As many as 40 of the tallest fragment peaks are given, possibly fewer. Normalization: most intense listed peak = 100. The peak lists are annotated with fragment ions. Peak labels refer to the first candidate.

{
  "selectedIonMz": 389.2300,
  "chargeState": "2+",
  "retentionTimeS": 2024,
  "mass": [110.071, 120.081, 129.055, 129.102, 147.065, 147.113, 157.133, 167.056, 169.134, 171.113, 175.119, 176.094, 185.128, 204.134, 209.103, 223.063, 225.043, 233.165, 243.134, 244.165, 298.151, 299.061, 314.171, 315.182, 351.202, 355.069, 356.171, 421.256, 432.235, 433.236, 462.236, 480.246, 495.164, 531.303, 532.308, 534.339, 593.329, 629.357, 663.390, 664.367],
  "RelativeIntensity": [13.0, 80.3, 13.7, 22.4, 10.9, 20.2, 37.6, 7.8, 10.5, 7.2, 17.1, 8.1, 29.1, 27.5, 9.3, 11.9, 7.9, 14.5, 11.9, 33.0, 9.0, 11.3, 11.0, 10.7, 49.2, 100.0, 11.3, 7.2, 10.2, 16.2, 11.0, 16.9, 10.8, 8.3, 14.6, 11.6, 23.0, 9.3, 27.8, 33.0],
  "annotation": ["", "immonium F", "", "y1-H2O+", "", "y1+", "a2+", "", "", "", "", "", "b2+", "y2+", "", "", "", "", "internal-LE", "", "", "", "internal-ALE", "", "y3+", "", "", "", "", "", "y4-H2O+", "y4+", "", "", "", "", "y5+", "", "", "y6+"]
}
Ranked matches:
* IALEFGK (very high, 99%)
Monoisotopic mass: 776.4432 Da; Error: +2.8 ppm; Cleavages seen: 6 of 6; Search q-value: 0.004

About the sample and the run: Enzymatic digestion was performed using trypsin. The mass spectrometer used was Q Exactive, with HCD as the fragmentation method.